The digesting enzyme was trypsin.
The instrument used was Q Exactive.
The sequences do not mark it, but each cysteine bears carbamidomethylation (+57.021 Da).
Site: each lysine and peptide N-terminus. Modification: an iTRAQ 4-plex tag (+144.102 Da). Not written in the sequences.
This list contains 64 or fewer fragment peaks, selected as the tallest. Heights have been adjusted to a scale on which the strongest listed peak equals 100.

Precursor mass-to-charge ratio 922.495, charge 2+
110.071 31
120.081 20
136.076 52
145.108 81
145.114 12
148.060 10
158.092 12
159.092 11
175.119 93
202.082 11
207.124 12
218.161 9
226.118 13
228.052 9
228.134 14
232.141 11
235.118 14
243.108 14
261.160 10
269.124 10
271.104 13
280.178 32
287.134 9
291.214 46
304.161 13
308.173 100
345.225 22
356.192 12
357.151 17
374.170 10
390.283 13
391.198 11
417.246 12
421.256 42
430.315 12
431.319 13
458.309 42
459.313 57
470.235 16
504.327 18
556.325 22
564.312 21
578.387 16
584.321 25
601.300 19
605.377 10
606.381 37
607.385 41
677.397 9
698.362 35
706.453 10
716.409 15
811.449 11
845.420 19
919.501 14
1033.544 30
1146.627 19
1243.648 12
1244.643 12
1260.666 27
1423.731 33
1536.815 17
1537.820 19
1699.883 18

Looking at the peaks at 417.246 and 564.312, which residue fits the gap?
Delta = 147.066; match: phenylalanine (F) (residue mass 147.068).

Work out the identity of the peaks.
175.119 y1 +R
304.161 y2 +E
417.246 y3 +I
564.312 y4 +F
677.397 y5 +I
919.501 y7 +NQ
1033.544 y8 +N
1146.627 y9 +L
1260.666 y10 +N
1423.731 y11 +Y
1536.815 y12 +L
308.173 b1 +Y
421.256 b2 +L
584.321 b3 +Y
698.362 b4 +N
811.449 b5 +L
158.092 y1-NH3
287.134 y2-NH3
1243.648 y10-NH3
280.178 a1
556.325 a3
228.134 int(NL)
243.108 int(NQ)
261.160 int(IF)
356.192 int(NQI)
357.151 int(NNQ)
391.198 int(LYN)
470.235 int(LNNQ)
120.081 immonium F
136.076 immonium Y
145.108 cleaved tag
1244.643 y10-NH3 M+1
1537.820 y12 M+1

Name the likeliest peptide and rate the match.
YLYNLNNQIFIER (near certain)

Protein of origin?
WASH complex subunit 4 (Washc4, Q3UMB9), residues 796 to 808.

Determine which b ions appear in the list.
b1, b2, b3, b4 and b5.